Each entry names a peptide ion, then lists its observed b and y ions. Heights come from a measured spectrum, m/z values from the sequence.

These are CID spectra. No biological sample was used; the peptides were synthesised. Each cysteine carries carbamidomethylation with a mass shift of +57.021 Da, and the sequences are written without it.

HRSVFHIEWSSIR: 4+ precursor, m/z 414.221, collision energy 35
160.761	1	b4 3+
175.119	7	y1
188.121	2	y3 2+
191.103	1	b3 2+
231.637	2	y4 2+
240.638	1	b4 2+
255.470	4	b6 3+
288.203	10	y2
293.165	5	b7 3+
294.167	1	b2
314.172	2	b5 2+
324.677	12	y5 2+
336.179	100	b8 3+
343.182	2	y8 3+
375.235	34	y3
381.199	1	b3
382.701	63	b6 2+
389.198	18	y6 2+
392.205	10	y9 3+
398.205	28	b9 3+
425.228	8	y10 3+
427.216	8	b10 3+
439.243	28	b7 2+
445.740	5	y7 2+
454.238	3	y11 3+
456.227	3	b11 3+
462.267	38	y4
480.268	2	b4
493.921	3	b12 3+
503.764	71	b8 2+
506.272	5	y12 3+
514.270	1	y8 2+
587.804	2	y9 2+
596.804	8	b9 2+
627.336	6	b5
637.338	1	y10 2+
640.320	2	b10 2+
648.346	49	y5
683.836	1	b11 2+
740.378	1	b12 2+
764.395	2	b6
777.389	4	y6
890.473	1	y7
1006.522	1	b8

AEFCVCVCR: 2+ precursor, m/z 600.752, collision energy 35
175.119	2	y1
201.087	5	b2
335.150	15	y2
347.162	2	y5 2+
348.155	5	b3
427.177	5	y6 2+
434.218	9	y3
500.712	100	y7 2+
508.186	12	b4
565.233	12	y8 2+
594.249	37	y4
607.254	3	b5
693.317	28	y5
767.285	9	b6
853.348	23	y6
866.354	9	b7
1000.416	15	y7
1026.384	5	b8

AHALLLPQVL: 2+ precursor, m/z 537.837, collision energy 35
209.103	1	b2
231.170	5	y2
280.140	1	b3
310.200	1	b6 2+
359.229	1	y3
393.224	1	b4
422.756	9	b8 2+
456.282	40	y4
472.290	100	b9 2+
502.319	1	y9 2+
506.309	11	b5
569.366	10	y5
619.393	45	b6
682.450	1	y6
716.445	1	b7
795.534	1	y7
844.504	16	b8
866.571	1	y8
943.572	3	b9
1003.630	1	y9

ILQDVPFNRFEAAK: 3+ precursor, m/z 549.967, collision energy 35
227.175	6	b2
289.187	1	y3
355.234	2	b3
418.225	1	y7 2+
418.230	1	y4
470.261	1	b4
540.285	9	y9 2+
542.301	1	b9 2+
565.298	1	y5
569.329	1	b5
647.333	22	y11 2+
666.382	1	b6
680.356	1	b11 2+
711.362	100	y12 2+
715.875	1	b12 2+
721.399	1	y6
751.394	1	b13 2+
767.904	11	y13 2+
813.451	1	b7
835.442	1	y7

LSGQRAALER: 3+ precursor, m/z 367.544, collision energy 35
152.584	1	y2 2+
175.119	1	y1
201.123	11	b2
209.126	1	y3 2+
244.645	1	y4 2+
258.145	1	b3
271.656	1	b5 2+
280.164	1	y5 2+
304.162	1	y2
307.174	1	b6 2+
342.693	2	b7 2+
358.214	1	y6 2+
386.203	1	b4
399.235	1	b8 2+
417.246	4	y3
422.243	2	y7 2+
450.754	100	y8 2+
463.756	1	b9 2+
488.283	1	y4
494.270	58	y9 2+
542.305	1	b5
559.320	1	y5
613.342	1	b6
684.379	1	b7
797.463	1	b8

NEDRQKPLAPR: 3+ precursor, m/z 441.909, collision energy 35
172.108	1	y3 2+
175.119	3	y1
244.093	9	b2
258.114	1	b4 2+
272.172	4	y2
277.176	75	y5 2+
322.143	1	b5 2+
341.224	5	y6 2+
343.209	24	y3
359.120	7	b3
386.191	14	b6 2+
405.253	3	y7 2+
434.717	11	b7 2+
456.293	20	y4
483.304	33	y8 2+
491.259	4	b8 2+
515.221	4	b4
526.778	3	b9 2+
540.817	16	y9 2+
553.346	100	y5
575.304	2	b10 2+
605.339	8	y10 2+
643.279	13	b5
681.441	1	y6
771.374	33	b6
809.499	1	y7
965.600	1	y8
981.511	1	b8

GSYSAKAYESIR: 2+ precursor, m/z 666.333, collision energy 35
288.203	2	y2
308.124	1	b3
333.166	1	b7 2+
375.235	22	y3
395.156	3	b4
433.740	7	y7 2+
466.193	6	b5
469.259	5	y8 2+
479.219	1	b9 2+
504.278	15	y4
512.775	18	y9 2+
579.277	1	b11 2+
594.288	15	b6
594.306	15	y10 2+
637.822	5	y11 2+
667.341	1	y5
738.378	100	y6
828.389	4	b8
866.473	53	y7
937.510	23	y8
957.431	8	b9
1024.542	16	y9
1044.463	2	b10
1157.547	2	b11
1187.605	1	y10
1274.638	1	y11

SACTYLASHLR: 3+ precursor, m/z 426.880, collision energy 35
159.076	6	b2
175.119	1	y1
213.135	1	y3 2+
256.651	1	y4 2+
288.203	1	y2
292.169	1	y5 2+
319.107	2	b3
348.711	2	y6 2+
420.155	1	b4
425.262	1	y3
430.243	1	y7 2+
480.767	14	y8 2+
496.219	1	b9 2+
512.294	2	y4
552.761	1	b10 2+
560.782	100	y9 2+
583.218	3	b5
583.331	3	y5
596.301	4	y10 2+
696.302	1	b6
696.415	1	y6
767.339	1	b7
859.478	1	y7
960.526	1	y8
991.430	1	b9

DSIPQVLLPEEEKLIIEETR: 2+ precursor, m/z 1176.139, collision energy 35
405.209	1	y3
413.203	1	b4
534.252	4	y4
541.262	1	b5
630.346	1	y10 2+
640.330	2	b6
647.336	5	y5
739.891	1	b13 2+
743.393	2	y12 2+
753.414	3	b7
760.420	4	y6
796.432	1	b14 2+
799.935	1	y13 2+
852.975	1	b15 2+
856.477	2	y14 2+
866.498	3	b8
873.504	4	y7
906.012	6	y15 2+
909.517	1	b16 2+
963.551	1	b9
974.038	1	b17 2+
1001.599	6	y8
1018.567	100	y17 2+
1038.559	1	b18 2+
1075.109	5	y18 2+
1092.594	1	b10
1118.625	23	y19 2+
1130.642	4	y9
1221.636	1	b11
1259.684	3	y10
1350.679	1	b12
1388.727	1	y11
1478.774	1	b13
1485.780	95	y12
1591.858	1	b14
1598.864	22	y13
1704.942	2	b15
1711.948	13	y14
1811.016	2	y15
1818.026	2	b16
1939.075	1	y16
1947.068	1	b17

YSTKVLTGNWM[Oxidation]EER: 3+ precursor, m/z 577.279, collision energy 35
175.119	8	y1
217.106	2	y3 2+
240.626	2	b4 2+
251.103	17	b2
290.623	7	y4 2+
304.162	26	y2
346.703	4	b6 2+
352.150	1	b3
383.663	37	y5 2+
397.226	6	b7 2+
425.737	5	b8 2+
433.204	41	y3
440.685	24	y6 2+
469.195	24	y7 2+
480.245	12	b4
482.759	22	b9 2+
519.719	42	y8 2+
576.261	1	y9 2+
579.314	1	b5
580.240	4	y4
625.795	6	y10 2+
649.316	21	b11 2+
689.843	9	y11 2+
692.398	32	b6
713.837	11	b12 2+
740.367	100	y12 2+
766.319	50	y5
778.359	12	b13 2+
783.883	44	y13 2+
793.445	23	b7
850.467	11	b8
880.362	8	y6
937.383	14	y7
964.510	20	b9
1038.431	4	y8
1150.589	2	b10
1151.515	2	y9
1250.583	1	y10
1297.625	1	b11

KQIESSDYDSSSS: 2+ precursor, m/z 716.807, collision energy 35
257.161	3	b2
280.114	7	y3
337.179	1	b6 2+
367.146	10	y4
370.245	28	b3
476.225	1	b8 2+
482.173	30	y5
499.287	52	b4
533.738	6	b9 2+
577.254	19	b10 2+
586.320	34	b5
620.770	31	b11 2+
645.236	26	y6
664.286	100	b12 2+
673.352	48	b6
760.263	30	y7
788.378	48	b7
847.295	28	y8
934.327	67	y9
951.442	85	b8
1063.370	39	y10
1066.469	62	b9
1153.501	62	b10
1176.454	12	y11
1240.533	74	b11
1304.512	1	y12
1327.565	1	b12